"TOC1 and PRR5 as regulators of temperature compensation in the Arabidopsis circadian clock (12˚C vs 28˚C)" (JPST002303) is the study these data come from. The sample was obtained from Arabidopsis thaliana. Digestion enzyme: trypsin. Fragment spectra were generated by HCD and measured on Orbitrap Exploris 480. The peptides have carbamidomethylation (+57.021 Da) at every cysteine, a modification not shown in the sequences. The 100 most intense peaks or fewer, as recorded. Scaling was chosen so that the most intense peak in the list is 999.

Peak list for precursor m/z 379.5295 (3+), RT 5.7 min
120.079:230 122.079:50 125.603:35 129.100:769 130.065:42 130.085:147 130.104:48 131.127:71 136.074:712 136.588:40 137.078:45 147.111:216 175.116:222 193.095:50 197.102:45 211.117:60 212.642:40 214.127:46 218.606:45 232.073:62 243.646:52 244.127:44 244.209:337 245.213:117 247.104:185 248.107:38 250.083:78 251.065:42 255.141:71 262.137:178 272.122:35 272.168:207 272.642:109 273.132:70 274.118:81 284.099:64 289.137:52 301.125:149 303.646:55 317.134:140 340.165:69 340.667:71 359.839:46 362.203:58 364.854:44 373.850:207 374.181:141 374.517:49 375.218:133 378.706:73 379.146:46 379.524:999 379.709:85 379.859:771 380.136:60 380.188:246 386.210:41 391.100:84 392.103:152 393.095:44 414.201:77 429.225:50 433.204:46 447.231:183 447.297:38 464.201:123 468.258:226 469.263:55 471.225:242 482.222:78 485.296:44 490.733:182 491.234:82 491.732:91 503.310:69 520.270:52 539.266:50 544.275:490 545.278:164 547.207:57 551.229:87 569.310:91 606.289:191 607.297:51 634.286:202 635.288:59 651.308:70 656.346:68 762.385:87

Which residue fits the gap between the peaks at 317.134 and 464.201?
Spacing 147.067 -> phenylalanine (F), residue mass 147.068.

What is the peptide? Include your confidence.
RCFSTGRPR
Confidence in the match: 99%

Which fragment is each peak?
120.079 = Imm-F, 136.588 = y2++, 175.116 = y1, 255.141 = y2-NH3, 272.168 = y2, 289.137 = a2, 317.134 = b2, 373.850 = precursor-NH3+++, 374.181 = precursor-NH3+++ 13C, 374.517 = precursor-NH3+++ 13C2, 379.524 = precursor+++, 379.859 = precursor+++ 13C, 433.204 = b7++, 464.201 = b3, 468.258 = y4-NH3, 469.263 = y4-NH3 13C, 482.222 = y8-NH3++, 490.733 = y8++, 491.234 = y8++ 13C, 491.732 = y8++ 13C2, 551.229 = b4, 569.310 = y5-NH3

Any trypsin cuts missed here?
It contains 1, located after R1.

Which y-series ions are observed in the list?
y1, y2 and y8.

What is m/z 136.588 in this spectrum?
For m/z 136.588, the assignment is y2++: the last 2 residues (PR), charge 2+.

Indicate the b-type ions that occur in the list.
b2, b3, b4 and b7.